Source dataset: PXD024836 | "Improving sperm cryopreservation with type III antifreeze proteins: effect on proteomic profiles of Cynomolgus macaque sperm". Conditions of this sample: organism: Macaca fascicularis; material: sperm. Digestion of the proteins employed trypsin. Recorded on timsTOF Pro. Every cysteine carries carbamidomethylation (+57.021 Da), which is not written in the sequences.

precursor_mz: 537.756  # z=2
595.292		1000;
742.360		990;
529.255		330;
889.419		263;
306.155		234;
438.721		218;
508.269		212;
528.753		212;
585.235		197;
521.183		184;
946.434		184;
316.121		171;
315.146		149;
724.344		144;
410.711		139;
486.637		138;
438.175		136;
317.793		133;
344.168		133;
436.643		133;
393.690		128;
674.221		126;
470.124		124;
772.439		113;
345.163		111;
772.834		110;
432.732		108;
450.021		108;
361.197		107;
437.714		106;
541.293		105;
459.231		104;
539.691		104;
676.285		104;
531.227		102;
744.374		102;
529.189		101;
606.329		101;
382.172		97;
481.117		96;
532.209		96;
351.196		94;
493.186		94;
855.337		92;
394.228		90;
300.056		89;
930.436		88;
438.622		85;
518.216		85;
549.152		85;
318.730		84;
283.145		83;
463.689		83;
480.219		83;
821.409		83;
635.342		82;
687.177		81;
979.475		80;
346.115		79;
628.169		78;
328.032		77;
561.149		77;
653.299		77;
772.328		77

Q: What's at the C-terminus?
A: Arginine, symbol R.

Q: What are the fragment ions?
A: {"315.146": "b3-H2O", "316.121": "b3-NH3", "344.168": "y2-NH3", "361.197": "y2", "382.172": "int FFS", "480.219": "b4", "508.269": "y3", "528.753": "precursor-H2O^2+", "529.255": "precursor-NH3^2+", "595.292": "y4", "724.344": "y5-H2O", "742.360": "y5", "889.419": "y6", "946.434": "y7"}

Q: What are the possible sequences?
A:
#1 QGFFSFWR, probability 99%

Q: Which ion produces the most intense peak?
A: m/z 595.292 represents y4, namely the last 4 residues (SFWR), charge 1+.

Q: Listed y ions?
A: y2, y3, y4, y5, y6 and y7.

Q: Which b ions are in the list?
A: b4.

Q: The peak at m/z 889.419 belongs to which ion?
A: m/z 889.419 is due to y6, that is, the last 6 residues (FFSFWR), charge 1+.